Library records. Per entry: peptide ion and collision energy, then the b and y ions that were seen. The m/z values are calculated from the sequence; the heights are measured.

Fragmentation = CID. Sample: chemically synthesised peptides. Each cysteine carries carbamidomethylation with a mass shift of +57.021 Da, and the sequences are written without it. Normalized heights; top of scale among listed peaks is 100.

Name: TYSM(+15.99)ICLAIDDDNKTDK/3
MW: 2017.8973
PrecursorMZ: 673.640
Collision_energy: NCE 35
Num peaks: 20
265.118 7 b2
499.186 2 b4
532.249 2 y9++
567.767 2 y10++
605.325 1 y5
612.270 2 b5
624.309 3 y11++
704.325 6 y12++
760.867 11 y13++
772.300 2 b6
828.866 1 b14++
834.384 12 y14++
835.379 3 y7
877.900 100 y15++
885.384 1 b7
936.903 2 b16++
950.406 4 y8
956.422 1 b8
959.432 2 y16++
1063.490 2 y9

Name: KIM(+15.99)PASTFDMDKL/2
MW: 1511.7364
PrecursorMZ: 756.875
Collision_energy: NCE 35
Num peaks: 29
242.186 4 b2
260.197 16 y2
375.224 18 y3
389.222 22 b3
486.274 4 b4
504.247 4 b9++
506.264 29 y4
514.242 2 y9++
557.312 13 b5
562.768 9 y10++
569.767 11 b10++
621.291 13 y5
627.281 13 b11++
636.286 13 y11++
644.344 31 b6
691.328 67 b12++
692.828 29 y12++
745.391 7 b7
768.360 4 y6
869.407 7 y7
892.460 16 b8
956.439 13 y8
1007.487 53 b9
1027.476 4 y9
1124.529 100 y10
1138.527 33 b10
1253.554 82 b11
1271.565 22 y11
1384.649 16 y12

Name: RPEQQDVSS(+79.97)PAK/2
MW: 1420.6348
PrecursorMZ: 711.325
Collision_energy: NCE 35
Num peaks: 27
218.150 1 y2
254.161 46 b2
315.203 57 y3
383.204 16 b3
427.212 3 b7++
482.201 8 y4
511.262 8 b4
520.226 3 y9++
554.227 3 b9++
569.233 14 y5
584.748 2 y10++
602.753 5 b10++
633.274 6 y11++
638.272 11 b11++
639.321 15 b5
668.302 37 y6
754.348 100 b6
783.328 12 y7
853.416 67 b7
911.387 1 y8
940.448 21 b8
1039.446 4 y9
1107.447 3 b9
1168.488 27 y10
1204.499 5 b10
1265.541 2 y11
1275.536 10 b11

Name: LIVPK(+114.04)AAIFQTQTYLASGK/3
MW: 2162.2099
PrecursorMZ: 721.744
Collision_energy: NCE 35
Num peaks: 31
227.175 11 b2
291.166 4 y3
326.244 12 b3
362.203 3 y4
475.287 3 y5
484.756 3 y9++
534.334 1 b9++
548.785 2 y10++
598.364 3 b10++
622.320 5 y11++
638.351 4 y6
648.887 2 b11++
665.434 2 b5
678.862 2 y12++
712.917 4 b12++
739.398 6 y7
749.899 1 y14++
763.440 2 b13++
807.509 1 b7
867.457 5 y8
870.968 4 y15++
901.514 1 b15++
919.494 44 y16++
920.593 100 b8
937.033 4 b16++
968.505 33 y9
980.549 2 b17++
1025.570 1 y18++
1067.661 1 b9
1096.563 2 y10
1243.632 1 y11